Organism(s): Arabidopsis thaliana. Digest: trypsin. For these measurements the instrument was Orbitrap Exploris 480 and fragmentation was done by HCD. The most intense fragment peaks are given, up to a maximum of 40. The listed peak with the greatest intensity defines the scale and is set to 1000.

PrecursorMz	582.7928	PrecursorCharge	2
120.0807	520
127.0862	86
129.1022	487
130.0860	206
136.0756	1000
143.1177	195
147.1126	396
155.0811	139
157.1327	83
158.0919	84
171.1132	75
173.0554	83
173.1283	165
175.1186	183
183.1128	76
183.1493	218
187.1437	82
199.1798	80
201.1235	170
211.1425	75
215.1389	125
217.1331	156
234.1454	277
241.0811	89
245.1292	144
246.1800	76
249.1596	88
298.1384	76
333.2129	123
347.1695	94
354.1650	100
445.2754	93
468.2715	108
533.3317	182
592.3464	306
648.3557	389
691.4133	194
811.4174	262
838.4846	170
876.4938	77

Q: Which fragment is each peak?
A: y1-H2O at 129.10 | y1-NH3 at 130.09 | Y immonium at 136.08 | y1 at 147.11 | int(SL-CO) at 173.13 | int(SL-H2O) at 183.11 | int(SL) at 201.12 | y2 at 234.15 | b2 at 241.08 | y3 at 333.21 | b3 at 354.17 | y5 at 533.33 | y6 at 648.36 | y7 at 811.42

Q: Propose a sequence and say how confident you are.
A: [Gln->pyro-Glu]-QELYDSLVSK
Est. probability: 0.99
Could also be: none in contention
Likely co-fragmented peptide: DGGPFVFAQVK (2+, m/z 582.81): b2 at 173.06 | y2 at 246.18 | y4 at 445.28 | y5 at 592.35 | y6 at 691.41 | y7 at 838.48